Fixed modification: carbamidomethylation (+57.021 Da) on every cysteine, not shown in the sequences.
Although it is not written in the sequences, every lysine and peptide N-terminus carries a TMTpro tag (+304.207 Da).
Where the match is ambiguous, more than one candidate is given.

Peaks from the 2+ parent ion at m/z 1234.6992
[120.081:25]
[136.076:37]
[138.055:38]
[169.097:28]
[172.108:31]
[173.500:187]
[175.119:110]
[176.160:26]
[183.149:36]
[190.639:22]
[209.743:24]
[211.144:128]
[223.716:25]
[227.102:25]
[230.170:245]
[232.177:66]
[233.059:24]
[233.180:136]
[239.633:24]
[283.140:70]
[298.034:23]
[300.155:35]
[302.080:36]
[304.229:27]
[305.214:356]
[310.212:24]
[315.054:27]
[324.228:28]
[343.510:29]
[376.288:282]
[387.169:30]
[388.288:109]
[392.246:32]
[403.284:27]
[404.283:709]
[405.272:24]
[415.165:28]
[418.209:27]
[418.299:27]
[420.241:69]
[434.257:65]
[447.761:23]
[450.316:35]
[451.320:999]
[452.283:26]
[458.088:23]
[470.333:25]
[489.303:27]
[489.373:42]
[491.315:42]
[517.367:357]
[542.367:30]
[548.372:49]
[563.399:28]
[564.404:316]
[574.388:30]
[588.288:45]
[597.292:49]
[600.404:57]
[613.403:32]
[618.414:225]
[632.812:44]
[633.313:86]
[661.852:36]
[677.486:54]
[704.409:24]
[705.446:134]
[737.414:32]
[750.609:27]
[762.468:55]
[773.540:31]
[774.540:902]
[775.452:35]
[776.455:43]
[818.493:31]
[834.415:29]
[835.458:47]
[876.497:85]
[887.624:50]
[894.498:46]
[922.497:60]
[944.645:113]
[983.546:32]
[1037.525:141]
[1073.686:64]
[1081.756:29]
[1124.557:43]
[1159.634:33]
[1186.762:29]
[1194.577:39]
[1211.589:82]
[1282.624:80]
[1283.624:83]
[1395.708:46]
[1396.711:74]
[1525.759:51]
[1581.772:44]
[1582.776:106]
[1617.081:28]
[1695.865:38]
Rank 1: VLTSGCDSSALEGLPLIK (high, 99%)
Theoretical neutral mass: 2467.3853 Da | Error: -0.6 ppm | Share of listed intensity explained: 65% | Protein: Copper homeostasis protein cutC homolog (Cutc, A6JHD8) | Residues: 162-179 | Species: Rattus norvegicus | Neutral mass: 2467.384 Da | Stretches of unproven order: none
Assignments: 451.320 -> y1 +K, 564.404 -> y2 +I, 677.486 -> y3 +L, 774.540 -> y4 +P, 887.624 -> y5 +L, 944.645 -> y6 +G, 1073.686 -> y7 +E, 1186.762 -> y8 +L, 404.283 -> b1 +V, 517.367 -> b2 +L, 618.414 -> b3 +T, 705.446 -> b4 +S, 762.468 -> b5 +G, 922.497 -> b6 +C, 1037.525 -> b7 +D, 1124.557 -> b8 +S, 1211.589 -> b9 +S, 1282.624 -> b10 +A, 1395.708 -> b11 +L, 1581.772 -> b13 +EG, 600.404 -> b3-H2O, 376.288 -> a1, 489.373 -> a2, 894.498 -> a6, 183.149 -> LP-CO internal, 211.144 -> LP internal, 300.155 -> LEG internal, 324.228 -> LPL internal, 305.214 -> whole tag, 1283.624 -> b10+i, 1396.711 -> b11+i

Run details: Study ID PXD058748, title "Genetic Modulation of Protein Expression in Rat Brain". Sample: Rattus norvegicus. Conditions of this sample: material: whole brain. The digestion used trypsin. Mass spectrometer Orbitrap Fusion, fragmentation HCD.